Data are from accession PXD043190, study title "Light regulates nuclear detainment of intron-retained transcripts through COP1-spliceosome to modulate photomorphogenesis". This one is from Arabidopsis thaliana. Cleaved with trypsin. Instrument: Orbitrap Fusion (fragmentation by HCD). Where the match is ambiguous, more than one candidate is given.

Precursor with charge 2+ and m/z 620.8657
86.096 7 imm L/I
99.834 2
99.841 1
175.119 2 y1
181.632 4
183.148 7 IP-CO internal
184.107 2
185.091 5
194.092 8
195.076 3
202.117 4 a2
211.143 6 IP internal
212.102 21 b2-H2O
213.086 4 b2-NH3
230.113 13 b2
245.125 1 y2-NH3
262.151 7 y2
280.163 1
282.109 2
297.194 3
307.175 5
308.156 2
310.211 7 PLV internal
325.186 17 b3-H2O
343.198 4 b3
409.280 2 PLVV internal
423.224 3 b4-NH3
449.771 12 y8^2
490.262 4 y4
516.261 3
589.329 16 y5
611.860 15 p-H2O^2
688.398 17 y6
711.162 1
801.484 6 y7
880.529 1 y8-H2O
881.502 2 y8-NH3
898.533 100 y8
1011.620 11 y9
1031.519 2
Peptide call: QTIPLVVVESR
Assignment confidence: very strong, 99%
Also possible: none close
Chemical formula: C55H97N15O17
Calculated mass: 1239.7187 Da
Matched intensity: 86%
Bonds covered: 8 of 10
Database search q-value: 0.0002
Observed mass: 1239.717 Da
Specificity: one end was not made by the enzyme
Order not shown by the fragments: Q1-T2, V8-E9